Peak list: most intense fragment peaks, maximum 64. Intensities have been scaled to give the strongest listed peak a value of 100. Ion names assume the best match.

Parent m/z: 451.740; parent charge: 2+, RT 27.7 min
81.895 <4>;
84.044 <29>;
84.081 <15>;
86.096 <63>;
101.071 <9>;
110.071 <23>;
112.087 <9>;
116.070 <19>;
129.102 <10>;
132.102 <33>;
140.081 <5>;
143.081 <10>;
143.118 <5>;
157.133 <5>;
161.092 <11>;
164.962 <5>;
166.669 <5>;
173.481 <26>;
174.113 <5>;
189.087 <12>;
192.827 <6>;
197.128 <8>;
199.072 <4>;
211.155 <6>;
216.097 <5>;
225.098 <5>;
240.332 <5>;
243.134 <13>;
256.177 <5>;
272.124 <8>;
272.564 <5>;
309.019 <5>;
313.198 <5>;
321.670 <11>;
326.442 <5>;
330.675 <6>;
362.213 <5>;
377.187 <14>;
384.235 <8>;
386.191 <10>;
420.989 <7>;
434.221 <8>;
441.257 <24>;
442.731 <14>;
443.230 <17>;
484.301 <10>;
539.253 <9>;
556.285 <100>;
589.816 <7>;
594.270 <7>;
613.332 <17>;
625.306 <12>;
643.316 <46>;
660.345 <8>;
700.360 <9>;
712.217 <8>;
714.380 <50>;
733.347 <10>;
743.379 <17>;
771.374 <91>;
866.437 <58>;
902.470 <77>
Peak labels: 132.102 y(1); 256.177 b(2); 313.198 b(3); 384.235 b(4); 441.257 b(5); 556.285 b(6); 643.316 b(7); 771.374 b(8); 386.191 b(8)++; 243.134 y(2)-NH3; 539.253 b(6)-NH3; 625.306 b(7)-H2O; 377.187 b(8)-H2O++; 743.379 a(8); 442.731 p-H2O++; 443.230 p-NH3++; 902.470 p; 216.097 internal SQ; 84.044 imm. Q-NH3; 86.096 imm. L/I; 101.071 imm. Q; 112.087 imm. R-NH3
Leading candidate: RVGAGDSQL (prob. 99%)
PTMs: none | Chemical formula: C36H63N13O14 | Calculated mass: 901.4617 Da | Intensity explained: 58% | Bond coverage: 7 of 8 | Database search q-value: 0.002 | Protein: DNA mismatch repair protein Msh2 (MSH2, P43246) | Taxon: Homo sapiens | Neutral mass: 901.465 Da | Stretches of unproven order: R1-V2

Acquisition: Biological source: Homo sapiens. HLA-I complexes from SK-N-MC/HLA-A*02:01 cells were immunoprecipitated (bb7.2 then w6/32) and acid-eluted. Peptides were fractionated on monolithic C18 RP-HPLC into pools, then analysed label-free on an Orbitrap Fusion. Sample conditions: run type: fraction series; strain: SK-N-MC expressing HLA-A*02:01; material: cells; health: Ewing sarcoma; treatment: untreated; extract: HLA class I peptides (bb7.2 immunoprecipitation); fraction: 1. Proteolytic digestion was not part of the sample preparation. Instrument: Orbitrap Fusion.